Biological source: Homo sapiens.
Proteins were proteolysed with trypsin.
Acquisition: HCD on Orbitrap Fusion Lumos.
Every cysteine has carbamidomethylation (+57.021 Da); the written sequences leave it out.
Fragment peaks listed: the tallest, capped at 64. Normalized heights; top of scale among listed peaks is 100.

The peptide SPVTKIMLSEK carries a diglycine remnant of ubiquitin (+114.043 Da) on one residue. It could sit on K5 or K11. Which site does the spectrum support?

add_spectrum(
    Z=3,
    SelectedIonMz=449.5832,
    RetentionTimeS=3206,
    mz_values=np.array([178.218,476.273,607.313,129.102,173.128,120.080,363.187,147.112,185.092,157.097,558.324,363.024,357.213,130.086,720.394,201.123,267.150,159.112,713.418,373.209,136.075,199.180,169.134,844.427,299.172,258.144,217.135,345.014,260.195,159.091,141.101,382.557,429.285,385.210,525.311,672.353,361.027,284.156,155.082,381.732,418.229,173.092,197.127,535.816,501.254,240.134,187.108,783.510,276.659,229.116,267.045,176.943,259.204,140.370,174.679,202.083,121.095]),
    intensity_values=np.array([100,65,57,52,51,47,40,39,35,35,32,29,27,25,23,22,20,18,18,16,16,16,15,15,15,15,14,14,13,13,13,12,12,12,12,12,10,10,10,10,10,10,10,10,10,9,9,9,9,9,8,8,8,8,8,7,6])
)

The site is K5: SPVTK[+114.0429]IMLSEK. Compatible with y3 at 363.187, y4 at 476.273 and y5 at 607.313: K5. Not compatible: K11.

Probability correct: 0.99
Annotated peaks:
  129.102 y1-H2O
  130.086 y1-NH3
  147.112 y1
  157.097 a2
  173.092 y3-H2O++
  185.092 b2
  258.144 y2-H2O
  284.156 b3
  357.213 a4
  363.187 y3
  385.210 b4
  476.273 y4
  607.313 y5
  720.394 y6